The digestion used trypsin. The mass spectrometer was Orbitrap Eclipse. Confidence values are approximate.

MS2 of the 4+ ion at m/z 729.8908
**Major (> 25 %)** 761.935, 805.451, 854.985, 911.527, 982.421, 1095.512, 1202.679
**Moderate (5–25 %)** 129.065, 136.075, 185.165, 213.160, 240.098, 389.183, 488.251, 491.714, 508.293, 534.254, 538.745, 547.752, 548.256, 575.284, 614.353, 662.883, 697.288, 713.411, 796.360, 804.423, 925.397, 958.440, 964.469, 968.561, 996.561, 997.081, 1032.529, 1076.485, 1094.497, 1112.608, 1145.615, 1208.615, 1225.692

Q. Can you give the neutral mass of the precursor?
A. 2915.534 Da, obtained as 4 × (m/z − 1.00728).

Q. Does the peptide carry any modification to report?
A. Yes (oxidation on M1).

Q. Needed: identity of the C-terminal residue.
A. Lysine (K)

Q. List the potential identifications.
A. M[Oxidation]KEEYVEGILVSPTVLENRVPEQLK - almost certain

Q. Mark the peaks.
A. 614.353 = y5 | 1112.608 = y9 | 1225.692 = y10 | 662.883 = y11 2+ | 761.935 = y13 2+ | 508.293 = y13 3+ | 805.451 = y14 2+ | 854.985 = y15 2+ | 911.527 = y16 2+ | 697.288 = b5 | 796.360 = b6 | 925.397 = b7 | 982.421 = b8 | 491.714 = b8 2+ | 1095.512 = b9 | 548.256 = b9 2+ | 185.165 = int. LV-CO | 213.160 = int. LV | 136.075 = imm Y